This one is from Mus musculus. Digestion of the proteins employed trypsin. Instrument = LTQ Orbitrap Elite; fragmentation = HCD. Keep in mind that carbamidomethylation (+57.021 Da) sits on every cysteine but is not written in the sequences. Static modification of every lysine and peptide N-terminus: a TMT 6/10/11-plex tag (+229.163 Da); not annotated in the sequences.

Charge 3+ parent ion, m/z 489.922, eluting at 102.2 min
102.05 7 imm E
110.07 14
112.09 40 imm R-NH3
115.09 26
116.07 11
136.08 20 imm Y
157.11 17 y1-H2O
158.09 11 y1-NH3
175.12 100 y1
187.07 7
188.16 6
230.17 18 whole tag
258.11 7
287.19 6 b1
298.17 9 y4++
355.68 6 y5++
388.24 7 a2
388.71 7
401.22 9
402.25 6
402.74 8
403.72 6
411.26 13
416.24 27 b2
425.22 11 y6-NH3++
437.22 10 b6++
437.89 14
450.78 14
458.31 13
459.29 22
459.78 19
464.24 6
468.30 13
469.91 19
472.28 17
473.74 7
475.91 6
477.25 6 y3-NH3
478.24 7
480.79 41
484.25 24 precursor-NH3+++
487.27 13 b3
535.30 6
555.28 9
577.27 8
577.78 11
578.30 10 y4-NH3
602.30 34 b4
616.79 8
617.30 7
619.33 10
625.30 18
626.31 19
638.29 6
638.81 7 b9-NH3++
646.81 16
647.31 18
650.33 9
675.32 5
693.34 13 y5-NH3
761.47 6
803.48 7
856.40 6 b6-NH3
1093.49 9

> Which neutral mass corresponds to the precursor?
1466.744 Da, which is the difference m/z − 1.00728 multiplied by 3.

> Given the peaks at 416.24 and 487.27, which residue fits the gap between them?
The match is alanine (A): gap 71.03, residue mass 71.04.

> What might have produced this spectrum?
GEADRDTYRR
Posterior probability: 99%
Not ruled out: nothing close

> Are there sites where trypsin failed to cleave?
The enzyme failed to cut after R5 and R9, giving a count of 2.